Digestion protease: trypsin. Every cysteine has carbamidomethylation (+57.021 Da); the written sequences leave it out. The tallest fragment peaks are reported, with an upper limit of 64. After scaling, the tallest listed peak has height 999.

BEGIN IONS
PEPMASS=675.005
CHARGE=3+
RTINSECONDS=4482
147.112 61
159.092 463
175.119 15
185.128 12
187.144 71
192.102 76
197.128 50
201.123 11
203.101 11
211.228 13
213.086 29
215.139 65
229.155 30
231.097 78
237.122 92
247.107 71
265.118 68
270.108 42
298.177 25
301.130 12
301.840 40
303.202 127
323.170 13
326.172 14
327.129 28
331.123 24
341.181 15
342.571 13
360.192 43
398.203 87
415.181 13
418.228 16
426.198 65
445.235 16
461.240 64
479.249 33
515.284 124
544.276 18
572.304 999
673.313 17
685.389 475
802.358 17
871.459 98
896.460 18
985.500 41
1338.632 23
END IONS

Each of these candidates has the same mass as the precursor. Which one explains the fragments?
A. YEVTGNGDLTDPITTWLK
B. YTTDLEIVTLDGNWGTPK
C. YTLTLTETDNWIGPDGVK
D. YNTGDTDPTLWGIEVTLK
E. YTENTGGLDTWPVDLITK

Answer: C, YTLTLTETDNWIGPDGVK. Match counts for b and y ions: 1 for A, 2 for B, 11 for C, 1 for D and 2 for E.

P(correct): 0.99
Annotated peaks: y(1) (147.11) | y(3) (303.20) | y(4) (418.23) | y(5) (515.28) | y(6) (572.30) | y(7) (685.39) | y(8) (871.46) | y(9) (985.50) | b(2) (265.12) | b(4) (479.25) | b(11) (1338.63) | y(2)-NH3 (229.16) | b(2)-H2O (247.11) | b(3)-H2O (360.19) | b(4)-H2O (461.24) | a(2) (237.12) | internal-TL-CO (187.14) | internal-TL-H2O (197.13) | internal-TE-CO (203.10) | internal-PD (213.09) | internal-TL (215.14) | internal-TE (231.10) | internal-GPD (270.11) | internal-NW (301.13) | internal-GPDG (327.13) | internal-TDN (331.12) | imm(W) (159.09)